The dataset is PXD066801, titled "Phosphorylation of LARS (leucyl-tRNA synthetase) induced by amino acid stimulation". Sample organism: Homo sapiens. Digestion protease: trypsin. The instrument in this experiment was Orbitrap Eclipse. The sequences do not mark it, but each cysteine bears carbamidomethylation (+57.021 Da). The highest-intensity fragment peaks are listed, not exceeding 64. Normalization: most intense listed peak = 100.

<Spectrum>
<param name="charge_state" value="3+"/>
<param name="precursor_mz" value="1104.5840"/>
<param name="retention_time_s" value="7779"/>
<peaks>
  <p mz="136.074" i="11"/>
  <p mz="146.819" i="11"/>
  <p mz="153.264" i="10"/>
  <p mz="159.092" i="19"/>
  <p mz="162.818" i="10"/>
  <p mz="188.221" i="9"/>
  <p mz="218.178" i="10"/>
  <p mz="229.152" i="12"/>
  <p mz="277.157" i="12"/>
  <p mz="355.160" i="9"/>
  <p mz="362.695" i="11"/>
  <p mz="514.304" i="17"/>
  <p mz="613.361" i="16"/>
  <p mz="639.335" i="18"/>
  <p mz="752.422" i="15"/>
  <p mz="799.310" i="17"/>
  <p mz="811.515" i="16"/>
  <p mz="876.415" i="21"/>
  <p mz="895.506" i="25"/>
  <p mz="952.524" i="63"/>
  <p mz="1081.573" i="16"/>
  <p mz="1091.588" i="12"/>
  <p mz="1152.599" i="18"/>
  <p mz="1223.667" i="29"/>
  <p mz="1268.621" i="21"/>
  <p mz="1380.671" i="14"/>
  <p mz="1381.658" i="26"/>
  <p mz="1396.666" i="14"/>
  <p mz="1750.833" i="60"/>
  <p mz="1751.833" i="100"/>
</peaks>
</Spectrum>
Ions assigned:
ion	m/z
y2	229.152
internal PEQ	355.160
y4	514.304
y5	613.361
internal PGEELL	639.335
y9	895.506
y10	952.524
y11	1081.573
y12	1152.599
y14	1396.666
y17	1750.833
y17 iso1	1751.833
What it could be: {"TVLGQVVLPGEELLLPEQEDAEGPGGAVERPL": "90%"}
Formula: C146H239N37O50
Precursor error: +0.2 ppm
Intensity explained: 57%
Protein match: Exosome complex component RRP40 (EXOSC3, Q9NQT5)
Location: 22-53
Organism: Homo sapiens
Observed mass: 3310.730 Da
Specificity: one end was not made by the enzyme
Stretches of unproven order: T1-L15, P16-Q18, E19-D20, P24-A27, E29-R30, P31-L32